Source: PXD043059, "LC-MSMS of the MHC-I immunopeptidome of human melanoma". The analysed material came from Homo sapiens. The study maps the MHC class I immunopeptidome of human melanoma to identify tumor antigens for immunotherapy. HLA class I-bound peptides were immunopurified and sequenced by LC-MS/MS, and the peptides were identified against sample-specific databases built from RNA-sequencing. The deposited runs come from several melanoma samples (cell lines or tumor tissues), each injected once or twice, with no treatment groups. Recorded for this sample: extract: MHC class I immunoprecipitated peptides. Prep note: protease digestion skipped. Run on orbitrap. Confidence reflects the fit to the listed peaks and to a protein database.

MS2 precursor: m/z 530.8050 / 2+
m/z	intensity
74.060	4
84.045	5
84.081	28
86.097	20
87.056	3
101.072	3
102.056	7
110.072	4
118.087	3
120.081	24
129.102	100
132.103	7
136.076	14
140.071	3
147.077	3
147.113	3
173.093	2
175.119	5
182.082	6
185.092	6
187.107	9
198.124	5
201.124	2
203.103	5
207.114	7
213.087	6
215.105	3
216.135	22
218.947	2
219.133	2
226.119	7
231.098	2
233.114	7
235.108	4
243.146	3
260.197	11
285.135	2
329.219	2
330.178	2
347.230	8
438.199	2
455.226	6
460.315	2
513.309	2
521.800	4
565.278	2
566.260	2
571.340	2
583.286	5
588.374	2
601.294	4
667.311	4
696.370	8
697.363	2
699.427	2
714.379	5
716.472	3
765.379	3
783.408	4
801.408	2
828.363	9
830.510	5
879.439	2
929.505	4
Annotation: 132.103 y1 +L, 260.197 y2 +K, 347.230 y3 +S, 460.315 y4 +I, 588.374 y5 +Q, 716.472 y6 +K, 830.510 y7 +N, 231.098 b2 +ET, 601.294 b5 +NKQ, 714.379 b6 +I, 801.408 b7 +S, 929.505 b8 +K, 329.219 y3-H2O, 571.340 y5-NH3, 213.087 b2-H2O, 455.226 b4-H2O, 583.286 b5-H2O, 696.370 b6-H2O, 783.408 b7-H2O, 102.056 a1, 203.103 a2, 521.800 prec-H2O^2+, 74.060 imm(T), 84.045 imm(E-H2O), 84.081 imm(K-NH3), 86.097 imm(L/I), 87.056 imm(N), 101.072 imm(Q)
Ranking:
* ETNKQISKL, 0.99
Mods: none; Mass error: +2.8 ppm; Species: Homo sapiens; Residues the ladder does not order: E1-T2